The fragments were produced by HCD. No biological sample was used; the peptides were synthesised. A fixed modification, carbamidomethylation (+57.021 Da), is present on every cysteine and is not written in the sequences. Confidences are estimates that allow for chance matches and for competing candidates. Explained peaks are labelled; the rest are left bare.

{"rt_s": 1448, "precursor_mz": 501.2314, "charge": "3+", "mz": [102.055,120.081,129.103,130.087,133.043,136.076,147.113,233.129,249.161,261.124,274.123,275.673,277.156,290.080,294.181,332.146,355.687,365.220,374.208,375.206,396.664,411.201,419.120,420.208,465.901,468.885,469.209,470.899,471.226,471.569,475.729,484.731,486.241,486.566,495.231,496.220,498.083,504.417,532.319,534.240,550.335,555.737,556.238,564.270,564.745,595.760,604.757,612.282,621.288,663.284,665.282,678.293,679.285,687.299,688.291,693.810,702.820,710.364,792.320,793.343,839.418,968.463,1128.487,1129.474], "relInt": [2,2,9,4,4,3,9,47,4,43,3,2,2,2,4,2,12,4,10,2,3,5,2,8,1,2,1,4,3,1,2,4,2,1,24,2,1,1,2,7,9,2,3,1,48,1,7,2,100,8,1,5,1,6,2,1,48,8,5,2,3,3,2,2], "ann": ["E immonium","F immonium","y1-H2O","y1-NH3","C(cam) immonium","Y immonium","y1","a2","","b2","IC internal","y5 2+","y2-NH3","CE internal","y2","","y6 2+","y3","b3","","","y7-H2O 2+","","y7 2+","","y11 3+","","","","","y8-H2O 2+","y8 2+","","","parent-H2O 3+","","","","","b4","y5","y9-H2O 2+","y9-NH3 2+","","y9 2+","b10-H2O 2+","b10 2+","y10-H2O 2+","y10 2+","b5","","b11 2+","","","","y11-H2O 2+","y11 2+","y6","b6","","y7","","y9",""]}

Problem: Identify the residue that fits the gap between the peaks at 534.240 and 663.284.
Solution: The two peaks differ by 129.044; this matches glutamate (E), residue mass 129.043.

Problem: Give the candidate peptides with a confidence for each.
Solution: PYICEECGKAFK
Reliability: 0.99